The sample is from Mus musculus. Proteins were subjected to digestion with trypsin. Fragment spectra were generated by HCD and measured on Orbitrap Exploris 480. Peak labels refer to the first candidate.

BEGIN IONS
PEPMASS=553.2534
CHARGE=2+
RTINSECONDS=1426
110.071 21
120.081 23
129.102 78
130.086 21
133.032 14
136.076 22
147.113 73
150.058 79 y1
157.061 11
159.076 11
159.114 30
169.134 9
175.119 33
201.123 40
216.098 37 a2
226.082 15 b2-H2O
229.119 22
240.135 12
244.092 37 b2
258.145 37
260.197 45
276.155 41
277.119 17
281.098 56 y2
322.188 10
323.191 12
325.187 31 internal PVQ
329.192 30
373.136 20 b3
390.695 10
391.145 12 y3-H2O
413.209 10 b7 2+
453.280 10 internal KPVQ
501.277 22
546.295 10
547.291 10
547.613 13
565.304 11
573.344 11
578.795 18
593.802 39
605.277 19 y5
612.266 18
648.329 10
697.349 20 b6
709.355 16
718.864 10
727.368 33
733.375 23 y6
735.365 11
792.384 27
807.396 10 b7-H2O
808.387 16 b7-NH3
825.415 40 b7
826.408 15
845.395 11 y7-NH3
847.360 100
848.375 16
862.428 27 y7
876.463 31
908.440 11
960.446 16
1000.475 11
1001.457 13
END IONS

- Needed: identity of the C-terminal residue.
  M, methionine.

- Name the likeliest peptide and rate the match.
  1) NEEKPVQMM, 99%

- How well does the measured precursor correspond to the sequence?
  Since the calculated m/z is 553.2545, the error works out to -1.9 ppm.